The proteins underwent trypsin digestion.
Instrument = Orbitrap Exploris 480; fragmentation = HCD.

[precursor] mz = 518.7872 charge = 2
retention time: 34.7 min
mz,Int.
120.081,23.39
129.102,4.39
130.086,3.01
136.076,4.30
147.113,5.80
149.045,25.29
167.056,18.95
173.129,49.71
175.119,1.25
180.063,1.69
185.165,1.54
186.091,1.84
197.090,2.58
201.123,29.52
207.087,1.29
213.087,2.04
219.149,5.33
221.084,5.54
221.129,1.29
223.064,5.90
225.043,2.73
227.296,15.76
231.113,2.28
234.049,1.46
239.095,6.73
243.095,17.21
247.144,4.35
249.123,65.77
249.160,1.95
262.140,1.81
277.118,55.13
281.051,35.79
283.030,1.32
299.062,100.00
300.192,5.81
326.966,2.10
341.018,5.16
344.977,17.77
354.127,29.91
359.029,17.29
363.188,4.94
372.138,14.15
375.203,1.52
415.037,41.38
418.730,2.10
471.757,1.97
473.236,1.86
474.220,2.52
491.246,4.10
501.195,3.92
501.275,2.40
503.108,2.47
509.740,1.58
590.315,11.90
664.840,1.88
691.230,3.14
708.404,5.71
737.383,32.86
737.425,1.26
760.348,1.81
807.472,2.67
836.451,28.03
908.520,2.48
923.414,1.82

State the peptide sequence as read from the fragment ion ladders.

The precursor m/z of 518.7872 at charge 2+ translates to a neutral mass of 1035.560 Da.

The y series is read from the C-terminus and starts from water plus a proton (19.018):
y1 147.113: +128.095 = K
y2 262.140: +115.027 = D
y3 363.188: +101.048 = T
y4 491.246: +128.058 = Q
y5 590.315: +99.069 = V
y6 737.383: +147.068 = F
y7 836.451: +99.068 = V
Final y -> MH+: 200.12 = possibly L/I + S, or T + V

b-ion series, N-terminus onward, starting at 1.007 (a proton):
b2 201.123: +200.116 = possibly L/I + S, or T + V
b3 300.192: +99.069 = V

These steps get as far as [gap 200.116]VFVQTDK, leaving the gaps open.

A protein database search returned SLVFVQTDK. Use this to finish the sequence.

Gap 200.116 -> SL (200.116)
Calculated mass 1035.560 Da; observed 1035.560 Da.

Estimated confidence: very high
Fragment assignments:
| m/z | ion |
|---|---|
| 120.081 | immonium F |
| 129.102 | y1-H2O |
| 130.086 | y1-NH3 |
| 147.113 | y1 |
| 173.129 | a2 |
| 201.123 | b2 |
| 262.140 | y2 |
| 300.192 | b3 |
| 363.188 | y3 |
| 375.203 | internal FVQ |
| 418.730 | y7(2+) |
| 473.236 | y4-H2O |
| 474.220 | y4-NH3 |
| 491.246 | y4 |
| 590.315 | y5 |
| 737.383 | y6 |
| 836.451 | y7 |